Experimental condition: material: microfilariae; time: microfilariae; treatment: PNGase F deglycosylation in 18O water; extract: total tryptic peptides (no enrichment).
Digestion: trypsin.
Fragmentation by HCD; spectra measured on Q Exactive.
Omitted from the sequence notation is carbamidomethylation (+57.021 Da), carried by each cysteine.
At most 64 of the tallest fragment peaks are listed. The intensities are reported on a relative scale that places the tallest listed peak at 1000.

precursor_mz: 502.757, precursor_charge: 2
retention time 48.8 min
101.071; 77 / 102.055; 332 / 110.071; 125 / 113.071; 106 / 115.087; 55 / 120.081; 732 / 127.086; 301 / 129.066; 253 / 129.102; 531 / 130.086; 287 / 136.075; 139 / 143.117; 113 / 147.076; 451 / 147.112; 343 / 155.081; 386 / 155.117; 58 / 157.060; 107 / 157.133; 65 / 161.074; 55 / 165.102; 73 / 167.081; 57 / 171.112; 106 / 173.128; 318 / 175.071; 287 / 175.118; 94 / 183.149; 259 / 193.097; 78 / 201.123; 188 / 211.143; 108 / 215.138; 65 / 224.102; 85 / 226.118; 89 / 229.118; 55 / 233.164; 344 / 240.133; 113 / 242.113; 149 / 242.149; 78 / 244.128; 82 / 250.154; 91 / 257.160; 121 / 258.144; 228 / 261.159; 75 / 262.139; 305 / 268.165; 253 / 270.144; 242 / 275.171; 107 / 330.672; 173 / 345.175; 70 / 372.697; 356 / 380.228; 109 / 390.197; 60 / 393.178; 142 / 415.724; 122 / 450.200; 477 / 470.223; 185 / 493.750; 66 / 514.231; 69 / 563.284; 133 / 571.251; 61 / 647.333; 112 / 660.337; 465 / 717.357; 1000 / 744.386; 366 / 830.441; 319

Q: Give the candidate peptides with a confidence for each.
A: SSLGPLGMDK
Certainty: 99%

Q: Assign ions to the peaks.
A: y1 = 147.112; y2 = 262.139; y3 = 393.178; y4 = 450.200; y5 = 563.284; y6 = 660.337; y6^2 = 330.672; y7 = 717.357; y8 = 830.441; y8^2 = 415.724; b2 = 175.071; b4 = 345.175; y1-H2O = 129.102; y1-NH3 = 130.086; y2-H2O = 244.128; b2-H2O = 157.060; b3-H2O = 270.144; a2 = 147.076; p-H2O^2 = 493.750; int. SLG-H2O = 240.133; int. SLG = 258.144; int. LGP = 268.165; int. PLGMD = 514.231